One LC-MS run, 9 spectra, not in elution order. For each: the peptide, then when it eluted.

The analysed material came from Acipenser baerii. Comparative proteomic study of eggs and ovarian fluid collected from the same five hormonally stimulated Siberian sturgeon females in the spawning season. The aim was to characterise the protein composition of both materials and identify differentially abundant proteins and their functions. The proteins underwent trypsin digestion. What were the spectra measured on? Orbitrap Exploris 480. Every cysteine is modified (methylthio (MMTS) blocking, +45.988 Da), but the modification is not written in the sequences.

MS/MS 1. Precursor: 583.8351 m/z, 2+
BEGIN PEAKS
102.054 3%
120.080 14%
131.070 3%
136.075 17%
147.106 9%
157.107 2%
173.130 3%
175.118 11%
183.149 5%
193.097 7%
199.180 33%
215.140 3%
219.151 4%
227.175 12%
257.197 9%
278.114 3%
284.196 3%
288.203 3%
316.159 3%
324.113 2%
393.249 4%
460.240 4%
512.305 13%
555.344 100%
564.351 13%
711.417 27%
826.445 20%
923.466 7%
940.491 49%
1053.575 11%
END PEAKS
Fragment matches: {"y1": 175.118, "y2": 288.203, "y4": 564.351, "y5": 711.417, "y6": 826.445, "y7": 940.491, "y8": 1053.575, "b2": 227.175, "y1-H2O": 157.107, "y7-NH3": 923.466, "a2": 199.180, "imm F": 120.080, "imm Y": 136.075}
Top candidate: ILNN(deam)FYILR
Chance of being right: 98%
RT: 68.8 min

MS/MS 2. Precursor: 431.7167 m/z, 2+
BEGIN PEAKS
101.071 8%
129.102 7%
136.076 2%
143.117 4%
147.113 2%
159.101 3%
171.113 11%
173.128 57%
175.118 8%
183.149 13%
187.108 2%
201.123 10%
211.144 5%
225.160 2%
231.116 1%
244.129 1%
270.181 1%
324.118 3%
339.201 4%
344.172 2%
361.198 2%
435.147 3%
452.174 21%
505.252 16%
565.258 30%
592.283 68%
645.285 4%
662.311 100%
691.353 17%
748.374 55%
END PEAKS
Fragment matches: {"y1": 175.118, "y2": 324.118, "y3": 452.174, "y4": 565.258, "y5": 662.311, "b2": 201.123, "y3-NH3": 435.147, "y5-NH3": 645.285, "a2": 173.128, "a3": 270.181, "int PL-CO": 183.149, "int PL": 211.144, "int PLQ": 339.201, "imm Q": 101.071}
Top candidate: TVPLQCR
Chance of being right: 99%
RT: 29.5 min

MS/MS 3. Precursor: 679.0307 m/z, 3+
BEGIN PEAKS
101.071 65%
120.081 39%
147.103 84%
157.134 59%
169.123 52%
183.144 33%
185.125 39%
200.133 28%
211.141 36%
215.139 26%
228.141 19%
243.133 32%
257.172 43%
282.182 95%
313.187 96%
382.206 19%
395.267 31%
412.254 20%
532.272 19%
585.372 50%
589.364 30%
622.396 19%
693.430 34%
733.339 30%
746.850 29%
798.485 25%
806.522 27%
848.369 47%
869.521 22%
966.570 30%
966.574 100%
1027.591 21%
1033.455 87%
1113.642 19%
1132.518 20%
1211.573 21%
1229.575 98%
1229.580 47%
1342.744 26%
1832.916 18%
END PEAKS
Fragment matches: {"y4": 532.272, "y6": 733.339, "y7": 848.369, "y9": 1033.455, "y10": 1132.518, "y11": 1229.575, "b2": 185.125, "b3": 313.187, "b4": 412.254, "b6": 622.396, "b7": 693.430, "b8": 806.522, "y11-H2O": 1211.573, "y17-H2O": 1832.916, "a2": 157.134, "int PLA": 282.182, "int PVGQ": 382.206, "int PLAL": 395.267, "imm Q": 101.071}
Top candidate: AIQVPLALPVGQN(deam)SNEQQK
Chance of being right: 85%
Competing matches: AIQVPLALPVGQNSN(deam)EQQK [10%]
RT: 59.4 min

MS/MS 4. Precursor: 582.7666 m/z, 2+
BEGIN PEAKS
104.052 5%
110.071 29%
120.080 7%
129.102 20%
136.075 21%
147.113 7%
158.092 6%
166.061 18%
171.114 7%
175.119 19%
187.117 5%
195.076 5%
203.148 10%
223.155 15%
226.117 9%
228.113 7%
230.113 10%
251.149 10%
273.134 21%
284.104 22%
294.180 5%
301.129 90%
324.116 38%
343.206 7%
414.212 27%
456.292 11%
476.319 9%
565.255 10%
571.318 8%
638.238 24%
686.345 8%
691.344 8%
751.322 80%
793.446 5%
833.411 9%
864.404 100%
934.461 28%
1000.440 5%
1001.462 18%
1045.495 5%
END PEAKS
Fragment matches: {"y1": 175.119, "y2": 324.116, "y4^2": 284.104, "y5": 638.238, "y6": 751.322, "y7": 864.404, "y8": 1001.462, "b2": 301.129, "b3": 414.212, "y1-NH3": 158.092, "a2": 273.134, "int HI-CO": 223.155, "int HI": 251.149, "imm H": 110.071, "imm Y": 136.075}
Top candidate: YHILAQDCR
Chance of being right: 99%
RT: 30.4 min

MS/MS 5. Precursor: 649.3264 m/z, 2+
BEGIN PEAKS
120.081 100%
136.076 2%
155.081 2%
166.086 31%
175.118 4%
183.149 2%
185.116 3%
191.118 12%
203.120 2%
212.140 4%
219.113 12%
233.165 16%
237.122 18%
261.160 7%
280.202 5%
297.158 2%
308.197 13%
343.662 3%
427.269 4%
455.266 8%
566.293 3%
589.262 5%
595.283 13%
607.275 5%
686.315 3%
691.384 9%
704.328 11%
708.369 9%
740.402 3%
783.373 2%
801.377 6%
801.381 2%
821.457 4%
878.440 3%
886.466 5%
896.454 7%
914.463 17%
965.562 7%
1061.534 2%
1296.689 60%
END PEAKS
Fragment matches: {"y1": 166.086, "y2": 237.122, "y6": 691.384, "b2": 261.160, "b6": 607.275, "b7": 704.328, "b8": 801.377, "b9": 914.463, "b10": 1061.534, "y2-H2O": 219.113, "b6-H2O": 589.262, "b7-H2O": 686.315, "b8-H2O": 783.373, "b9-H2O": 896.454, "a2": 233.165, "a9": 886.466, "int PPI": 308.197, "int PPIF": 455.266, "imm F": 120.081}
Top candidate: FLGDSSPPIFAF
Chance of being right: 99%
RT: 87.6 min

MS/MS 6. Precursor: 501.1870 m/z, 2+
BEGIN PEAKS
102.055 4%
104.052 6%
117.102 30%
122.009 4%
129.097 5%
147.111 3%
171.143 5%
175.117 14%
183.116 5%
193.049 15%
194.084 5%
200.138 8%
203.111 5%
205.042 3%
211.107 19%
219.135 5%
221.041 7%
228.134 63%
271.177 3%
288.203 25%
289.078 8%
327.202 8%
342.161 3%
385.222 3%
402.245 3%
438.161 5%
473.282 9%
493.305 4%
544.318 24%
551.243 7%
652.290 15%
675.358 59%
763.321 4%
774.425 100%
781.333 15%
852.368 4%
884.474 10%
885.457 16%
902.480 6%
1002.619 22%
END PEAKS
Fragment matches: {"y1": 175.117, "y3": 438.161, "y4": 551.243, "y5": 652.290, "y6": 781.333, "y7": 852.368, "b2": 221.041, "y6-H2O": 763.321, "a1": 122.009, "a2": 193.049, "imm E": 102.055}
Top candidate: CAETLNCR
Chance of being right: 99%
RT: 31.3 min

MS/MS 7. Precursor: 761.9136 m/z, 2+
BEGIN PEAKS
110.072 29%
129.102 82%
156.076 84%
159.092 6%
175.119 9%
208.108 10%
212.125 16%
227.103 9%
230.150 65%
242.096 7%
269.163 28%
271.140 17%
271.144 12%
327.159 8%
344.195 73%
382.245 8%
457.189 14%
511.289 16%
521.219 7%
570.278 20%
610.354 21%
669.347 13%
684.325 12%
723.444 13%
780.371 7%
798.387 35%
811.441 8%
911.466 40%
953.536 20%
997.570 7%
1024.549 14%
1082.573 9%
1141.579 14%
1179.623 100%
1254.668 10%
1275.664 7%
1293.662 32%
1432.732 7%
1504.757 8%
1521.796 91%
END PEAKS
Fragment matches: {"y1": 156.076, "y2": 269.163, "y3": 382.245, "y4": 511.289, "y5": 610.354, "y6": 723.444, "y8": 953.536, "y9": 1082.573, "y10": 1179.623, "y11": 1293.662, "b2": 230.150, "b3": 344.195, "b5": 570.278, "b10": 1141.579, "b11": 1254.668, "y11-H2O": 1275.664, "int PE": 227.103, "int PETEIV": 669.347, "imm H": 110.072}
Top candidate: TKNPETEIVEILH
Chance of being right: 90%
RT: 55.1 min

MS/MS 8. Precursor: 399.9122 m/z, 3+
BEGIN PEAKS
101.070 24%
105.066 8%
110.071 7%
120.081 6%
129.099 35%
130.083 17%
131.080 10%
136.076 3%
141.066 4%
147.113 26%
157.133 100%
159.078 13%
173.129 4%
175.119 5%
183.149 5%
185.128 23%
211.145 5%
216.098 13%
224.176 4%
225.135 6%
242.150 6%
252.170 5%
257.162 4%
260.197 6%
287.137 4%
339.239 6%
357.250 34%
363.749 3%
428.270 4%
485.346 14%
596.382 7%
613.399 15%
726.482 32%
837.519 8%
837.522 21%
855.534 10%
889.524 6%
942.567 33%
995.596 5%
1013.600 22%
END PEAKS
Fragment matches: {"y1": 147.113, "y2": 260.197, "y3": 357.250, "y4": 485.346, "y5": 613.399, "y6": 726.482, "y6^2": 363.749, "y7": 855.534, "y7^2": 428.270, "y8": 942.567, "y9": 1013.600, "b2": 185.128, "y3-H2O": 339.239, "y5-NH3": 596.382, "y9-H2O": 995.596, "a2": 157.133, "int AS-CO": 131.080, "int AS-H2O": 141.066, "int AS": 159.078, "int PI-CO": 183.149, "int PI": 211.145, "int LQ": 242.150, "int QK": 257.162, "imm Q": 101.070}
Top candidate: ALASQ(deam)LQKPIK
Chance of being right: 99%
RT: 21.9 min

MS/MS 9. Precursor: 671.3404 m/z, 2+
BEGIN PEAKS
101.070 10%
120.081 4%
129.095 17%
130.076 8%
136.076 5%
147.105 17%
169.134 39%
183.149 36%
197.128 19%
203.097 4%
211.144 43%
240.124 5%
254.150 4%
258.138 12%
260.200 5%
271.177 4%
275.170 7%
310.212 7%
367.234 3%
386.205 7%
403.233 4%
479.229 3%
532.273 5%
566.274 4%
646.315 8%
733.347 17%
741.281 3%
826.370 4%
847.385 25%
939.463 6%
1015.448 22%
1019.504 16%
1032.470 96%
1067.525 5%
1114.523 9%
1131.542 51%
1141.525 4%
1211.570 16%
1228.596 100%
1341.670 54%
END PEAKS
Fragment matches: {"y2": 275.170, "y3": 403.233, "y4": 532.273, "y5": 646.315, "y6": 733.347, "y7": 847.385, "y9": 1032.470, "y10": 1131.542, "y10^2": 566.274, "y11": 1228.596, "b2": 211.144, "b3": 310.212, "b4": 367.234, "b9": 939.463, "b10": 1067.525, "y3-NH3": 386.205, "y8-H2O^2": 479.229, "y9-NH3": 1015.448, "y10-NH3": 1114.523, "y11-NH3": 1211.570, "a2": 183.149, "parent": 1341.670, "int PV-CO": 169.134, "int PV": 197.128, "int PVG": 254.150, "imm Q": 101.070}
Top candidate: LPVGQNSNEQQK
Chance of being right: 99%
RT: 56.8 min